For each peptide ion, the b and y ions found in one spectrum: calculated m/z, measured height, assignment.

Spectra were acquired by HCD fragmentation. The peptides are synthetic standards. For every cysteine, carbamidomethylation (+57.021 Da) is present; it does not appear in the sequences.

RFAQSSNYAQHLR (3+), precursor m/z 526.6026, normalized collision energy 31
* 175.119  280 "y1"
* 213.135  170 "y3(2+)"
* 252.140  90 "b4(2+)"
* 277.164  20 "y4(2+)"
* 288.203  200 "y2"
* 295.656  50 "b5(2+)"
* 304.177  60 "b2"
* 312.682  130 "y5(2+)"
* 375.214  140 "b3"
* 394.214  170 "y6(2+)"
* 396.193  20 "b7(2+)"
* 425.262  549 "y3"
* 451.236  60 "y7(2+)"
* 477.725  200 "b8(2+)"
* 494.752  70 "y8(2+)"
* 503.272  410 "b4"
* 513.244  20 "b9(2+)"
* 553.320  819 "y4"
* 590.305  280 "b5"
* 624.358  999 "y5"
* 645.802  50 "b11(2+)"
* 677.337  320 "b6"
* 702.344  20 "b12(2+)"
* 787.421  380 "y6"
* 791.379  979 "b7"
* 901.464  200 "y7"
* 954.443  220 "b8"
* 988.496  60 "y8"
* 1025.480  110 "b9"
* 1075.528  20 "y9"
* 1153.538  80 "b10"

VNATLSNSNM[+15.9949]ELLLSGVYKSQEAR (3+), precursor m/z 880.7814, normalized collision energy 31
* 175.119  140 "y1"
* 214.119  859 "b2"
* 246.156  230 "y2"
* 285.156  410 "b3"
* 375.199  70 "y3"
* 386.203  150 "b4"
* 441.227  30 "y7(2+)"
* 490.762  20 "y8(2+)"
* 499.287  50 "b5"
* 503.257  120 "y4"
* 519.272  60 "y9(2+)"
* 562.788  100 "y10(2+)"
* 586.320  20 "b6"
* 590.289  400 "y5"
* 619.330  110 "y11(2+)"
* 675.872  80 "y12(2+)"
* 700.362  30 "b7"
* 718.384  230 "y6"
* 732.414  60 "y13(2+)"
* 796.936  50 "y14(2+)"
* 870.453  40 "y15(2+)"
* 881.448  999 "y7"
* 901.437  20 "b9"
* 927.475  60 "y16(2+)"
* 970.991  150 "y17(2+)"
* 980.516  90 "y8"
* 1028.012  120 "y18(2+)"
* 1037.537  400 "y9"
* 1071.528  340 "y19(2+)"
* 1124.569  819 "y10"
* 1128.070  150 "y20(2+)"
* 1178.594  110 "y21(2+)"
* 1214.113  40 "y22(2+)"
* 1237.654  500 "y11"
* 1350.738  290 "y12"
* 1463.822  120 "y13"
* 1592.864  70 "y14"

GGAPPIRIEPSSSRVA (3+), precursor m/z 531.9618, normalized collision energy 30
* 115.050  18 "b2"
* 186.087  89 "b3"
* 283.140  36 "b4"
* 352.190  125 "y7(2+)"
* 432.257  36 "y4"
* 446.256  54 "b9(2+)"
* 519.289  54 "y5"
* 551.304  36 "y10(2+)"
* 606.321  54 "y6"
* 607.846  36 "y11(2+)"
* 656.373  981 "y12(2+)"
* 703.373  232 "y7"
* 704.899  999 "y13(2+)"
* 740.418  36 "y14(2+)"
* 891.505  36 "b9"

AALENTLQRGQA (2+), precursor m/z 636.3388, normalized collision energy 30
* 143.081  240 "b2"
* 218.114  60 "y2"
* 256.166  490 "b3"
* 275.135  50 "y3"
* 385.208  180 "b4"
* 431.236  390 "y4"
* 444.238  40 "y8(2+)"
* 527.786  40 "b10(2+)"
* 559.295  559 "y5"
* 591.815  50 "b11(2+)"
* 600.299  80 "b6"
* 672.379  549 "y6"
* 773.426  470 "y7"
* 887.469  999 "y8"
* 997.543  120 "b9"
* 1016.512  599 "y9"
* 1054.564  90 "b10"
* 1129.596  100 "y10"

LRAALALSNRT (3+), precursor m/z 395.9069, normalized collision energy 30
* 239.124  20 "y4(2+)"
* 270.192  20 "b2"
* 276.167  20 "y2"
* 295.666  20 "y5(2+)"
* 341.230  40 "b3"
* 390.210  140 "y3"
* 412.267  270 "b4"
* 477.242  999 "y4"
* 525.351  390 "b5"
* 590.326  300 "y5"
* 596.388  659 "b6"
* 661.363  100 "y6"
* 709.472  30 "b7"

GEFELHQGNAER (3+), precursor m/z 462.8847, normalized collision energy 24
* 175.119  20 "y1"
* 187.071  220 "b2"
* 334.140  20 "b3"
* 375.199  20 "y3"
* 406.194  180 "y7(2+)"
* 462.736  240 "y8(2+)"
* 489.242  10 "y4"
* 527.257  200 "y9(2+)"
* 546.263  80 "y5"
* 600.791  999 "y10(2+)"
* 674.322  110 "y6"
* 811.381  30 "y7"
* 924.465  10 "y8"

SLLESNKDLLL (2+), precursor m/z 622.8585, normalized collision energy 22
* 132.102  160 "y1"
* 201.123  190 "b2"
* 245.186  270 "y2"
* 314.207  120 "b3"
* 443.250  100 "b4"
* 444.227  60 "b8(2+)"
* 500.769  260 "b9(2+)"
* 522.800  190 "y9(2+)"
* 530.282  20 "b5"
* 557.311  350 "b10(2+)"
* 601.392  20 "y5"
* 644.325  10 "b6"
* 715.435  40 "y6"
* 772.420  20 "b7"
* 802.467  190 "y7"
* 887.447  150 "b8"
* 931.509  220 "y8"
* 1000.531  999 "b9"
* 1044.594  180 "y9"
* 1113.615  300 "b10"

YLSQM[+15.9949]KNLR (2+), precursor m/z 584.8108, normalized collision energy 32
* 175.119  150 "y1"
* 277.155  410 "b2"
* 288.203  60 "y2"
* 339.192  20 "y5(2+)"
* 364.187  30 "b3"
* 402.246  160 "y3"
* 446.737  829 "y7(2+)"
* 503.279  350 "y8(2+)"
* 530.341  230 "y4"
* 677.376  270 "y5"
* 805.435  150 "y6"
* 892.467  999 "y7"

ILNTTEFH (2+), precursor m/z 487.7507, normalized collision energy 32
* 156.077  909 "y1"
* 227.175  390 "b2"
* 303.145  999 "y2"
* 341.218  40 "b3"
* 432.188  250 "y3"
* 533.235  300 "y4"
* 634.283  340 "y5"
* 748.326  909 "y6"
* 861.410  340 "y7"

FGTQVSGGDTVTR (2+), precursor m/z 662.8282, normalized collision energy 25
* 175.119  20 "y1"
* 205.097  50 "b2"
* 276.167  40 "y2"
* 306.145  50 "b3"
* 375.235  20 "y3"
* 396.696  10 "y8(2+)"
* 434.203  130 "b4"
* 476.283  50 "y4"
* 510.259  50 "y10(2+)"
* 533.272  180 "b5"
* 560.783  80 "y11(2+)"
* 589.294  20 "y12(2+)"
* 591.310  20 "y5"
* 620.304  40 "b6"
* 648.331  70 "y6"
* 705.353  290 "y7"
* 792.385  999 "y8"
* 891.453  370 "y9"
* 1019.512  70 "y10"
* 1120.559  20 "y11"
* 1177.581  20 "y12"

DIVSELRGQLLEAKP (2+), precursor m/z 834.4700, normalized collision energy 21
* 116.071  140 "y1"
* 244.166  190 "y2"
* 315.203  250 "y3"
* 444.245  90 "y4"
* 556.309  90 "b10(2+)"
* 612.851  70 "b11(2+)"
* 677.372  410 "b12(2+)"
* 712.891  529 "b13(2+)"
* 776.956  999 "y14(2+)"
* 813.446  120 "b7"
* 998.527  180 "b9"
* 1111.611  200 "b10"
* 1224.695  320 "b11"
* 1353.737  380 "b12"
* 1424.774  519 "b13"

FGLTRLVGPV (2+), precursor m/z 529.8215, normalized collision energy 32
* 118.086  30 "y1"
* 205.097  260 "b2"
* 215.139  819 "y2"
* 272.160  589 "y3"
* 288.169  10 "b5(2+)"
* 318.181  50 "b3"
* 344.711  10 "b6(2+)"
* 371.229  50 "y4"
* 422.756  30 "b8(2+)"
* 427.777  20 "y8(2+)"
* 471.282  40 "b9(2+)"
* 575.330  180 "b5"
* 640.414  310 "y6"
* 688.414  230 "b6"
* 741.462  759 "y7"
* 787.482  889 "b7"
* 844.504  999 "b8"
* 854.546  410 "y8"
* 911.567  899 "y9"